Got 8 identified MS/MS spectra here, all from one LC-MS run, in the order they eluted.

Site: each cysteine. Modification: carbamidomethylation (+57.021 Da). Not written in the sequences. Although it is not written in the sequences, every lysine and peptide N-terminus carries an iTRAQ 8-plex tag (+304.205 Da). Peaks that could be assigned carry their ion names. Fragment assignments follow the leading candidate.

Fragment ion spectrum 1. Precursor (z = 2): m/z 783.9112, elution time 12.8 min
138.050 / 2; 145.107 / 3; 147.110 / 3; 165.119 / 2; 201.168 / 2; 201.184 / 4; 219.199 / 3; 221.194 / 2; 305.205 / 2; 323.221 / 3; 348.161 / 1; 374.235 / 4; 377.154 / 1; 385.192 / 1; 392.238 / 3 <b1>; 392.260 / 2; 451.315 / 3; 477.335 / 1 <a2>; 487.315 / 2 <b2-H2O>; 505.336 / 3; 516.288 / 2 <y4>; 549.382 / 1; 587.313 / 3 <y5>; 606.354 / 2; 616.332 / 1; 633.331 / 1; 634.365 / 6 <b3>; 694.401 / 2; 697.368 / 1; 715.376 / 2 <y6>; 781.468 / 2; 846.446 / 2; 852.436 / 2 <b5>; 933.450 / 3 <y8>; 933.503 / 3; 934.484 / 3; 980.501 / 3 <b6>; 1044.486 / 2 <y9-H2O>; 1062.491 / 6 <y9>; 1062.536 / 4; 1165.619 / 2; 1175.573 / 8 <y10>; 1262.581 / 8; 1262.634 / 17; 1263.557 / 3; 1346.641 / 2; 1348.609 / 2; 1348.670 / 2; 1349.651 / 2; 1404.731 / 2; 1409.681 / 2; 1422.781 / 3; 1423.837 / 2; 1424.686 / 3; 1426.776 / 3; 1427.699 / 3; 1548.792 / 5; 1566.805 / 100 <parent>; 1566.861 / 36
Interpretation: SLESMQANVQR (prob. 90%)
Mods: only the fixed ones
Stretches of unproven order: S4-M5, N8-R11

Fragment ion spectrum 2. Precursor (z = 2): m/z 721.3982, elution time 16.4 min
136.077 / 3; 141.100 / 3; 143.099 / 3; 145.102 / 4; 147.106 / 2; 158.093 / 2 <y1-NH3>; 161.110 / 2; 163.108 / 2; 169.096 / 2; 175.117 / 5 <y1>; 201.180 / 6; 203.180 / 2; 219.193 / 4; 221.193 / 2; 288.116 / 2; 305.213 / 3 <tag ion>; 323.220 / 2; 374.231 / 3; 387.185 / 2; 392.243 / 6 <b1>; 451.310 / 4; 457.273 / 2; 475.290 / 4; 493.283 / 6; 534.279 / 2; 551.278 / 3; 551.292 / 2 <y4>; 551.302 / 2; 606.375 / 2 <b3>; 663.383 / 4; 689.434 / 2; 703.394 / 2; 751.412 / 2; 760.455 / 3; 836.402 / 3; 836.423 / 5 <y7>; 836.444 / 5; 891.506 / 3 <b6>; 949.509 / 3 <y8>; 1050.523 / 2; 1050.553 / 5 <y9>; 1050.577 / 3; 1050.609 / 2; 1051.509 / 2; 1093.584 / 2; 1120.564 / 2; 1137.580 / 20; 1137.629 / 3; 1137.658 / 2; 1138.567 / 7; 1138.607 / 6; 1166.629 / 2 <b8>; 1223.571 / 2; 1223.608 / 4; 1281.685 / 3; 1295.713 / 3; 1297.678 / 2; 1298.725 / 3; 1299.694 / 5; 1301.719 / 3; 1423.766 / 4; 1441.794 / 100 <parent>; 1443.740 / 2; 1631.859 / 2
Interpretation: STIGVEFQTR (prob. 90%)
Mods: only the fixed ones
Stretches of unproven order: G4-E6, F7-Q8

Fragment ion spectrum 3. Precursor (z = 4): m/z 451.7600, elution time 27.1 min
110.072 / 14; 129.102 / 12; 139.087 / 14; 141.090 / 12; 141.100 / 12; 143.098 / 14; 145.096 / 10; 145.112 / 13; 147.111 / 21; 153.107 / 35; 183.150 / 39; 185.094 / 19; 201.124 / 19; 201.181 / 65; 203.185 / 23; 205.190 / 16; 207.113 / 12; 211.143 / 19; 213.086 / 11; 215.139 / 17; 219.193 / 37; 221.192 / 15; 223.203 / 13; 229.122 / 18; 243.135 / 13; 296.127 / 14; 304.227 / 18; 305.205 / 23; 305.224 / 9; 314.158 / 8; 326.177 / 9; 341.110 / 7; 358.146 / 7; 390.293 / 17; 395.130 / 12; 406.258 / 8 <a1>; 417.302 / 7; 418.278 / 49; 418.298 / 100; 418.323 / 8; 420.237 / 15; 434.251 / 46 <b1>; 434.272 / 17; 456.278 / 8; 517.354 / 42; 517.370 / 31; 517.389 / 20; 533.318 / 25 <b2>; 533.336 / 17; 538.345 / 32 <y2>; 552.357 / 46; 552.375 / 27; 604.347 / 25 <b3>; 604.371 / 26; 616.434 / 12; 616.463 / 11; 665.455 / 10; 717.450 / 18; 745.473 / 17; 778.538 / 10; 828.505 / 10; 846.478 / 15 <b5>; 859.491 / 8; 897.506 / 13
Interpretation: EVALEVSSFSK (prob. 85%); alternatively none of these (prob. 15%)
Mods: only the fixed ones
Stretches of unproven order: L4-E5, V6-F9, S10-K11

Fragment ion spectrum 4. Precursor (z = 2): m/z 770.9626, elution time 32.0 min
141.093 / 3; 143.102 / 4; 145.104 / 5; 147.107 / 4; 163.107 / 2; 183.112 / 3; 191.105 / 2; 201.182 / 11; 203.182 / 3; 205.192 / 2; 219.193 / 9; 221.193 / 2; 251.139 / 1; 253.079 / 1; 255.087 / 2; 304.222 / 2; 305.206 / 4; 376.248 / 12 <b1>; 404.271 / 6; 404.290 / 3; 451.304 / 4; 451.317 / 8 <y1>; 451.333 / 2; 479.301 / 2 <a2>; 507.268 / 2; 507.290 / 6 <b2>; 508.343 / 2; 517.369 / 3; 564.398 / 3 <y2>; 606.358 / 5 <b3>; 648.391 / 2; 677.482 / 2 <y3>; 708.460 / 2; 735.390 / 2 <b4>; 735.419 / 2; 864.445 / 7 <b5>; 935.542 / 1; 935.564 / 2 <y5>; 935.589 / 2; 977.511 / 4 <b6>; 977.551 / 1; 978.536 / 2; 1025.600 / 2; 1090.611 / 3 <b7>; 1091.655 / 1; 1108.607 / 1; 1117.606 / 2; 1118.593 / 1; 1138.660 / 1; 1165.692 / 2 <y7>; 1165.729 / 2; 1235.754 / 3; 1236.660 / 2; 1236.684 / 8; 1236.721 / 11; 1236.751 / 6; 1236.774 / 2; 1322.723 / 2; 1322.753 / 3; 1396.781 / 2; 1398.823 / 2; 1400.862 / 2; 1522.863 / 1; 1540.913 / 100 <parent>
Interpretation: AMVEELLK (prob. 99%)
Mods: only the fixed ones
Stretches of unproven order: none

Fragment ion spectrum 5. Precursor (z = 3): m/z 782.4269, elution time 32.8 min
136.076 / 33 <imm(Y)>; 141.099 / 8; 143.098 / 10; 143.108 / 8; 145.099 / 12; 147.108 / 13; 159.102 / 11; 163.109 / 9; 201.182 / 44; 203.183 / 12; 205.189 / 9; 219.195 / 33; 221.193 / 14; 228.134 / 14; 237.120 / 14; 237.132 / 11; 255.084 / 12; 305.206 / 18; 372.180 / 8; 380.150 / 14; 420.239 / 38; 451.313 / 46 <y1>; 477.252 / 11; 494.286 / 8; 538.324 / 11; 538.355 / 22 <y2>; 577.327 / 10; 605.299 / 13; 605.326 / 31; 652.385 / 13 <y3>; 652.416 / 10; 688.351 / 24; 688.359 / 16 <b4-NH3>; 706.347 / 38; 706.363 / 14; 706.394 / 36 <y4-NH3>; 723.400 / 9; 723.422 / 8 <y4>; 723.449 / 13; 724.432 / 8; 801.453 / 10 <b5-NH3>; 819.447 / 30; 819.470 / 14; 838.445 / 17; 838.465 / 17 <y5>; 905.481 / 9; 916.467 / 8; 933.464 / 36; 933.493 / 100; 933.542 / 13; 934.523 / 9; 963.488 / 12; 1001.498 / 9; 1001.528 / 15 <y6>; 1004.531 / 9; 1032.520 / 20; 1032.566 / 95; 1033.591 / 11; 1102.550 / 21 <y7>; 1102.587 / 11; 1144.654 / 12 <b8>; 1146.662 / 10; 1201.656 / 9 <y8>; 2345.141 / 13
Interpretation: NGQTLNVLVTYDANSK (prob. 99%)
Mods: only the fixed ones
From protein: Mannose/glucose-binding lectin (B4UWC8)
Stretches of unproven order: N1-L8

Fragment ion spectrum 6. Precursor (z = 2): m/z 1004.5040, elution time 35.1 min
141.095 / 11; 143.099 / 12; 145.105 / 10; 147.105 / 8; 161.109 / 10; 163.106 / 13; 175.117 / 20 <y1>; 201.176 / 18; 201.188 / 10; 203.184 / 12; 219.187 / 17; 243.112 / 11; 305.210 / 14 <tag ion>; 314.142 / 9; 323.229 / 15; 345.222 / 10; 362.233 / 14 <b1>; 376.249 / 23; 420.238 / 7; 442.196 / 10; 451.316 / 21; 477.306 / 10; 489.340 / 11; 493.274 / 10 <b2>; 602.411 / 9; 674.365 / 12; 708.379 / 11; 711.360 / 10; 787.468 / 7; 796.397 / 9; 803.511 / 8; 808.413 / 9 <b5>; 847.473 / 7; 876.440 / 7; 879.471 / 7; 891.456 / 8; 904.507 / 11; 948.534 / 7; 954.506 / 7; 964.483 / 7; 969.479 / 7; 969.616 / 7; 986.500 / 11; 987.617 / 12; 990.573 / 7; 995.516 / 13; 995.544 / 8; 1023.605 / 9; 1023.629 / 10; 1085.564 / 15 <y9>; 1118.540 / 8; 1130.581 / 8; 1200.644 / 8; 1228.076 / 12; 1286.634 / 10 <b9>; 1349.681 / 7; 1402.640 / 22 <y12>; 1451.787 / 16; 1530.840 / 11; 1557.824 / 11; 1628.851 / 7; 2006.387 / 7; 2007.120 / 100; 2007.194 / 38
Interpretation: GMISDDTYVVFETAR (prob. 90%)
Mods: only the fixed ones
Stretches of unproven order: S4-D5, T7-V9, V10-A14

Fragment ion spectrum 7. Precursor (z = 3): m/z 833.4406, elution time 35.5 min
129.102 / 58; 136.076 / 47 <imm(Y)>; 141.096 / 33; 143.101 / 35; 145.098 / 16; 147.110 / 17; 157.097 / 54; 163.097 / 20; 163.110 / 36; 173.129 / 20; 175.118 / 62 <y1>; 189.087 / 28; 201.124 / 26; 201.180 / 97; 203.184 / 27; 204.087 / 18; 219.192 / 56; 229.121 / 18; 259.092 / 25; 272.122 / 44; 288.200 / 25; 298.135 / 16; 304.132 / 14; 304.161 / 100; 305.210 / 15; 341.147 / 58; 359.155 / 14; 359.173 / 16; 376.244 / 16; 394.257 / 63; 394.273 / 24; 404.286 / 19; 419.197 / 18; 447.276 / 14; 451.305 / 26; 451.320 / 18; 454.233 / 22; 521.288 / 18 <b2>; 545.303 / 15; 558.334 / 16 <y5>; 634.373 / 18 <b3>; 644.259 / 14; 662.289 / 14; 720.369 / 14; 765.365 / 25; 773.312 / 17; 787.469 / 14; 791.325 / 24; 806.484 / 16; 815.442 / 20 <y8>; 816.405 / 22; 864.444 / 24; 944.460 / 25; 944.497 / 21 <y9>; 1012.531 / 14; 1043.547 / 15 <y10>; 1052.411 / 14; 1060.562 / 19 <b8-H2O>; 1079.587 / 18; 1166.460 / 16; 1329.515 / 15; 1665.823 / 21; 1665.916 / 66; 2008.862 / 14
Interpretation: TDITANTGLYTVEEGAANVVR (prob. 90%)
Mods: only the fixed ones
From protein: (+)-neomenthol dehydrogenase (Ahy_A02g009450, A0A445EH16)
Stretches of unproven order: T1-D2, T4-T11, E14-A16, A17-V20

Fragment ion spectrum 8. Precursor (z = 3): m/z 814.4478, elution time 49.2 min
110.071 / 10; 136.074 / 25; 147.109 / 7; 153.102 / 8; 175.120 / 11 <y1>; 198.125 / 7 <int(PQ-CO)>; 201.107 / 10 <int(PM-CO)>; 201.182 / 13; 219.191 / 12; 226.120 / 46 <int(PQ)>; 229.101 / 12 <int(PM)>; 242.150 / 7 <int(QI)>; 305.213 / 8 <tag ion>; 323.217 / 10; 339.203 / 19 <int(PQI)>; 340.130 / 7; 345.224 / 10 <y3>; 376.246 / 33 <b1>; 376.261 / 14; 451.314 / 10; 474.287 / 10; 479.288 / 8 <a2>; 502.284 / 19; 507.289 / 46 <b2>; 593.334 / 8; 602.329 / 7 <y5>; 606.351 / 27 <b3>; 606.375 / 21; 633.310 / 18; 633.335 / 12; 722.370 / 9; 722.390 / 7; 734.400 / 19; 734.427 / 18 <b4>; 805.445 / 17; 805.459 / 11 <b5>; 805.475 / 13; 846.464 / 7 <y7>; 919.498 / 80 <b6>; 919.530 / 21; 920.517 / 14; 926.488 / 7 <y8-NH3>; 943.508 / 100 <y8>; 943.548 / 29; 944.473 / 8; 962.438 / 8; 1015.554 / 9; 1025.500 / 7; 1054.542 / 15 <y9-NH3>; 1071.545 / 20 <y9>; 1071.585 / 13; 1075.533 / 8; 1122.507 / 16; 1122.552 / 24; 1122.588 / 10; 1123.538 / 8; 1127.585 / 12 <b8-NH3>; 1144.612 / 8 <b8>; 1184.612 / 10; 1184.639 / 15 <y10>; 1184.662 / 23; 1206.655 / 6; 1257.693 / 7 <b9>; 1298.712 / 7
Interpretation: AMVQANPQILQPMLQELGR (prob. 99%)
Mods: only the fixed ones
From protein: DNA repair protein RAD23 (Ahy_A04g017094, A0A445D9W3)
Stretches of unproven order: P7-Q8, M13-L14, Q15-E16, L17-G18

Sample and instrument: This one is from Arachis hypogaea. Sample conditions: run type: fraction series; material: shell; extract: high-pH reversed-phase peptide fraction; itraq channels: mixed treatment conditions. The digestion used trypsin. Spectra from TripleTOF 5600.